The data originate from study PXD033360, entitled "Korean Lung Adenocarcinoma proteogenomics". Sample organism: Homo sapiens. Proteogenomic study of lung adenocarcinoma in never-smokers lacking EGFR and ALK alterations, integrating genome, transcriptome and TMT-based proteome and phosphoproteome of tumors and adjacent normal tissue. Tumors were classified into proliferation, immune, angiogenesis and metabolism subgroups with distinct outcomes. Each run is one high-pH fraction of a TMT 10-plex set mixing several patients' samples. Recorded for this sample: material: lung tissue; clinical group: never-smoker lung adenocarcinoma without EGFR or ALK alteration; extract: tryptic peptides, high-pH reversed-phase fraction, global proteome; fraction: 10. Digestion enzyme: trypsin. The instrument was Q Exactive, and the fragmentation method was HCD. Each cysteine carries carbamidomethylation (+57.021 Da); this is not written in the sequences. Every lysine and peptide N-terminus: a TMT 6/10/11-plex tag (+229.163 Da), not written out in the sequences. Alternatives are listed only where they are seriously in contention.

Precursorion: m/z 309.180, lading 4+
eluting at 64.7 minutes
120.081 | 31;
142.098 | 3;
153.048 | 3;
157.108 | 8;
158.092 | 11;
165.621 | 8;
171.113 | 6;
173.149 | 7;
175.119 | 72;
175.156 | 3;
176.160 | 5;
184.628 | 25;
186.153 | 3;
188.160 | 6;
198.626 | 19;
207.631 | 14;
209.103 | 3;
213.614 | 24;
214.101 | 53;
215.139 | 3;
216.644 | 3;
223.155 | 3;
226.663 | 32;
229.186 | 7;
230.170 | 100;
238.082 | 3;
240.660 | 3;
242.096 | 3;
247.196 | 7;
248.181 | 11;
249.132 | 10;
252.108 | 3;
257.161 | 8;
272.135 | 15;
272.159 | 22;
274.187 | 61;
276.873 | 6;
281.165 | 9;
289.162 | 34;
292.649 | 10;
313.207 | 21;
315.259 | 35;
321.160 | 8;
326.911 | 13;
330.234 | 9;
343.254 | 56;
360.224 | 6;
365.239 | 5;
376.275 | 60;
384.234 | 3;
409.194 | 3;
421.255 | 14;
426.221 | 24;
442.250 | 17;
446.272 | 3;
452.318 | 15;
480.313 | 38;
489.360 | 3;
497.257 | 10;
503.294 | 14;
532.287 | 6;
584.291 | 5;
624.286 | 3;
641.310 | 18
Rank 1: LHIGSAHNR (almost certain, 99%)
Molecular formula: C50[13C]4H89N18[15N]O14; Monoisotopic mass: 1232.6941 Da; Bonds covered: 8 of 8; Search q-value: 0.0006; Taxon: Homo sapiens
Annotated peaks: 175.119 y1, 289.162 y2, 426.221 y3, 213.614 y3^2, 497.257 y4, 249.132 y4^2, 584.291 y5, 292.649 y5^2, 641.310 y6, 321.160 y6^2, 343.254 b1, 480.313 b2, 240.660 b2^2, 157.108 y1-H2O, 158.092 y1-NH3, 272.135 y2-NH3, 409.194 y3-NH3, 624.286 y6-NH3, 360.224 b5-H2O^2, 315.259 a1, 452.318 a2, 230.170 tag ion